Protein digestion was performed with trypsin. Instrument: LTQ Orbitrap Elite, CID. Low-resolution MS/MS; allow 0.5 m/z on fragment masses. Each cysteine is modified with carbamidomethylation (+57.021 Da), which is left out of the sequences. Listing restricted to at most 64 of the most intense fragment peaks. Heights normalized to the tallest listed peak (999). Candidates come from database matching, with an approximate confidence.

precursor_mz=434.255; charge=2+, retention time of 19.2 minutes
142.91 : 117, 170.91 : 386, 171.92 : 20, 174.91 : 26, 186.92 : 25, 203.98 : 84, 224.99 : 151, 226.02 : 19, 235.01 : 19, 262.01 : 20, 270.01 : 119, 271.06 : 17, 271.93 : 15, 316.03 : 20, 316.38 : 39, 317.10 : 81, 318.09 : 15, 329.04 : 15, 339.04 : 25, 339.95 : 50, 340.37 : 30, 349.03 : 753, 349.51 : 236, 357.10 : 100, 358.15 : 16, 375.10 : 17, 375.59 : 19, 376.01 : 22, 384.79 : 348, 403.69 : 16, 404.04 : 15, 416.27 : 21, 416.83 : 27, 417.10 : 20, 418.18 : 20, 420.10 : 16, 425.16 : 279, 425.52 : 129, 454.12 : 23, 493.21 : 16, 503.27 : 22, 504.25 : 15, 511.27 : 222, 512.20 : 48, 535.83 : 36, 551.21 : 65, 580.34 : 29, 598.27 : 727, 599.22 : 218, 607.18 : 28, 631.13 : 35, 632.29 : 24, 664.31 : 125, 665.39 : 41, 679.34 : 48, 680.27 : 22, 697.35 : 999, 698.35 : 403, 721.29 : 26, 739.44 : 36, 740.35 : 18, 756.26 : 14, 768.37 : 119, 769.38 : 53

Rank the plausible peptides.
{"VAVSGHLGK": "99%"}

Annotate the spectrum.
{"697.35": "y7", "349.03": "y7 2+", "598.27": "y6", "698.35": "y7 isotope", "170.91": "b2", "384.79": "y8 2+", "425.16": "prec-H2O 2+", "511.27": "y5", "599.22": "y6 isotope", "664.31": "b7", "270.01": "b3", "768.37": "y8", "142.91": "a2", "357.10": "b4", "203.98": "y2", "317.10": "y3", "551.21": "b6", "769.38": "y8 isotope", "679.34": "y7-H2O", "512.20": "y5 isotope", "665.39": "b7 isotope", "580.34": "y6-H2O", "721.29": "b8", "339.04": "b4-H2O", "454.12": "y4", "358.15": "b4 isotope"}

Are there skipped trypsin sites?
None present.

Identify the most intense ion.
Peak at m/z 697.35, assigned y7: the last 7 residues (VSGHLGK), charge 1+.

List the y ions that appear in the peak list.
y2, y3, y4, y5, y6, y7 and y8.